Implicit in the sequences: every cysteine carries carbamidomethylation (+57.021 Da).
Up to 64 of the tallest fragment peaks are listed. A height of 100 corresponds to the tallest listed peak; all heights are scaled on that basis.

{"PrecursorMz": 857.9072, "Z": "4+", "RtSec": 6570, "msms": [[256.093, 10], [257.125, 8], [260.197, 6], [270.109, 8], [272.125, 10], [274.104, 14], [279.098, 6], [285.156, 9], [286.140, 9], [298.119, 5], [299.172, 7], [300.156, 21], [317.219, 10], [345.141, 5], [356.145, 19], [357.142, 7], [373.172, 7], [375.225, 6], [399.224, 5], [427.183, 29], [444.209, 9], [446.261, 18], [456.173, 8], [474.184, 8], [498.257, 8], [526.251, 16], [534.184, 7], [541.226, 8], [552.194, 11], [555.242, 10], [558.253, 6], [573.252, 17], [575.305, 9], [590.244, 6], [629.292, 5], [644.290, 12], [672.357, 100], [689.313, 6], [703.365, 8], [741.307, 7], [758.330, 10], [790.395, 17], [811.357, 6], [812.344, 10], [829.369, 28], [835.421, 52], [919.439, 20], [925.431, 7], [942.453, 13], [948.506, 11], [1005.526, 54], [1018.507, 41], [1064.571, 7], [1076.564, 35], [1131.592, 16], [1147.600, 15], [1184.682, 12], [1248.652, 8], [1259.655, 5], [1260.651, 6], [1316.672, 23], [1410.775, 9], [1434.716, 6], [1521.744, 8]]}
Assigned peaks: y3+ +AVK at 317.22, y4+ +E at 446.26, y5+ +E at 575.31, y6+ +P at 672.36, y7+ +Y at 835.42, y8+ +L at 948.51, y9+ +G at 1005.53, y10+ +A at 1076.56, y11+ +A at 1147.60, y12+ +T at 1248.65, y14+ +GE at 1434.72, y15+ +S at 1521.74, b3+ +AEA at 272.13, b5+ +SD at 474.18, b6+ +V at 573.25, b7+ +A at 644.29, b8+ +N at 758.33, b9+ +A at 829.37, b10+ +I at 942.45, b5-H2O+ at 456.17, b6-H2O+ at 555.24, b8-NH3+ at 741.31, b9-H2O+ at 811.36, b9-NH3+ at 812.34, b10-NH3+ at 925.43, internal-ASD-H2O at 256.09, internal-ANA at 257.13, internal-ASD at 274.10, internal-YD at 279.10, internal-VAN at 285.16, internal-DVA at 286.14, internal-NAI at 299.17, internal-GTDA at 345.14, internal-PEE at 356.15, internal-ASDV at 373.17, internal-PEEA at 427.18, internal-PEEAV at 526.25
Proposed peptide: AEASDVANAIYDGTDAVMLSGETAAGLYPEEAVK
How sure: 99%
Modified residues: none | Molecular formula: C147H230N36O56S | Matched intensity: 68% | Backbone bonds with an ion: 19 of 33 | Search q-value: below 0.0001 | Source protein: Pyruvate kinase (pyk, Q99TG5) | Protein positions: 292-325 | Precursor neutral mass: 3427.600 Da | Order not fixed by the main ion series: A1-A3, S4-D5, Y11-L19, G21-E22, A32-K34
Probably co-isolated: GLEVGQIVESGAEADIK, charge 2, m/z 857.95; its peaks: y2+ at 260.20, b3+ at 300.16, y3+ at 375.23, b4+ at 399.22, y7+ at 703.37, y8+ at 790.40, y9+ at 919.44, y10+ at 1018.51, y11+ at 1131.59, y12+ at 1259.66, y13+ at 1316.67

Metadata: The sample under study is from Staphylococcus aureus. Cells were lysed with lysostaphin and deoxycholate, reduced with TCEP, alkylated with chloroacetamide, precipitated with chloroform-methanol, digested with trypsin and desalted on C18. Analysis was by nanoLC reversed-phase C18 on a Q Exactive HF-X with nano-ESI. Digestion of the proteins employed trypsin.